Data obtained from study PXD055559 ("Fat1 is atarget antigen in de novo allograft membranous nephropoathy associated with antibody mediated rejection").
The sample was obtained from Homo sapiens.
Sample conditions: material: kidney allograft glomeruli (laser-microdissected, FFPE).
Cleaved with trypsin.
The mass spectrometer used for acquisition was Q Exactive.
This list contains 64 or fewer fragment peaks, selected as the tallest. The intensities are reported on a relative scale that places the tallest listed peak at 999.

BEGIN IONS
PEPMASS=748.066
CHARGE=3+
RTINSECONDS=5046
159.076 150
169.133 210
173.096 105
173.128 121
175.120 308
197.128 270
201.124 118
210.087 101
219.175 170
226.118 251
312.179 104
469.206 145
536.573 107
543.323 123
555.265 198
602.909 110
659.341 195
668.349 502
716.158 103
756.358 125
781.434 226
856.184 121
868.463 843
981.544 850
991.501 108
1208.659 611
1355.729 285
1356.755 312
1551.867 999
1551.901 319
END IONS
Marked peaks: {"159.08": "internal GT", "169.13": "internal PV-CO", "173.13": "internal LS-CO", "175.12": "y1", "197.13": "internal PV", "201.12": "internal LS", "226.12": "b3-H2O", "312.18": "y2", "555.27": "y4", "668.35": "y5", "781.43": "y6", "868.46": "y7", "981.54": "y8", "1551.87": "y14"}
Candidates, best first: {"VSGTSASTPVFGGILSLINEHR": "highly likely, 90%"}
Mods: none
Molecular formula: C98H160N28O32
Share of listed intensity explained: 63%
Backbone bonds with an ion: 8 of 21
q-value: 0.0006
Source protein: Tripeptidyl-peptidase 1 (TPP1, O14773)
Measured neutral mass: 2241.176 Da